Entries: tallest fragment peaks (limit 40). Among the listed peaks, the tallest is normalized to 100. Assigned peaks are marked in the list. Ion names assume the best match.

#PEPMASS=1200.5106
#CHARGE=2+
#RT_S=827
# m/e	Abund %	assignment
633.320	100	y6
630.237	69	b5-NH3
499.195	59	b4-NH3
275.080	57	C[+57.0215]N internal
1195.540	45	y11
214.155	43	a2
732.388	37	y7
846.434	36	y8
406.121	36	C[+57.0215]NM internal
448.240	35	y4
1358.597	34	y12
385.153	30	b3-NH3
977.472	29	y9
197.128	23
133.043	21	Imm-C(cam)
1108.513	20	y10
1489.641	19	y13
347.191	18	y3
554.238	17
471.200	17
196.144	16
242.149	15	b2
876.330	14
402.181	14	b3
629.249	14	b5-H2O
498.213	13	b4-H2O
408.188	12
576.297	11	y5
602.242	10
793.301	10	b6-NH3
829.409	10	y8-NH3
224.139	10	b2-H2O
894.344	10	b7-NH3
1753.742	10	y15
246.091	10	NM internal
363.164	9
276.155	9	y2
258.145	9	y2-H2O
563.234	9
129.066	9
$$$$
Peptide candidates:
  QIC[+57.0215]NMYTMYSMMNVGQTAEK	99%
Elemental formula: C99H158N26O33S5; Calculated monoisotopic mass: 2399.0088 Da; Mass error: -0.9 ppm; Intensity explained: 86%; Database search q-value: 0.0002; Measured neutral mass: 2399.007 Da

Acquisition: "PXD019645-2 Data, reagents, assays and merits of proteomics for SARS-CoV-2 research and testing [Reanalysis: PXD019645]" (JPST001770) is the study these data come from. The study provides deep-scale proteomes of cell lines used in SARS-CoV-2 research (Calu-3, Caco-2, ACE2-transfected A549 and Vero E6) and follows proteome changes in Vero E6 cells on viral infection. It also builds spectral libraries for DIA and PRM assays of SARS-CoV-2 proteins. Proteolysis was carried out with trypsin. The instrument used was Orbitrap Fusion Lumos.